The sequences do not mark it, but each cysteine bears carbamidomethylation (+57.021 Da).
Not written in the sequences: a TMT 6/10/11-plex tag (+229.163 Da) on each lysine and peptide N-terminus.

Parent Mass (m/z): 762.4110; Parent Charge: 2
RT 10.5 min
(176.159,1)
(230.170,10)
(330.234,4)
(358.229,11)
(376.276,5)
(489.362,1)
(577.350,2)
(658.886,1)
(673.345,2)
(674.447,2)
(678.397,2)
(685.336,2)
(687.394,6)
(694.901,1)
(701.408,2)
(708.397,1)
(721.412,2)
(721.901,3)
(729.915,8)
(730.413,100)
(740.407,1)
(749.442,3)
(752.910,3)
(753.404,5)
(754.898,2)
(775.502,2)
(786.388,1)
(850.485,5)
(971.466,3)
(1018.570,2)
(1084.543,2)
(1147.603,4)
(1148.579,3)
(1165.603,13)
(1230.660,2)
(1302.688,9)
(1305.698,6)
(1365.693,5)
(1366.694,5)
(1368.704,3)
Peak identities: y1 +K = 376.276; y2 +I = 489.362; y4 +GQ = 674.447; y5 +T = 775.502; y7 +NE = 1018.570; y8 +E = 1147.603; b4-CH4SO = 685.336; b5-CH4SO = 786.388; b7-CH4SO = 971.466; b8-CH4SO = 1084.543; prec-CH4SO++ = 730.413; prec-H2O++ = 753.404; tag ion = 230.170
Potential peptides: {"M(ox)ENETGQIK": "strong"}
Formula: C58[13C]8H112N14[15N]2O22S
Calculated monoisotopic mass: 1522.8067 Da
Explained intensity: 56%
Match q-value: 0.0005
Residues the ladder does not order: N3-E4, G6-Q7

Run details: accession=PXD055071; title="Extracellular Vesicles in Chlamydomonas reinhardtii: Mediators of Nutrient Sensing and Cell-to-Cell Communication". Organism of origin: Chlamydomonas reinhardtii. The study examines extracellular vesicles released by the green microalga Chlamydomonas reinhardtii at different growth stages and under nitrogen depletion. EV proteomes were compared across logarithmic growth, nitrogen depletion and plateau (stationary) stage cultures, each in triplicate. The sample: material: extracellular vesicles from culture medium. Digestion of the proteins employed trypsin. Instrument used: Orbitrap Fusion. Fragmentation used: HCD.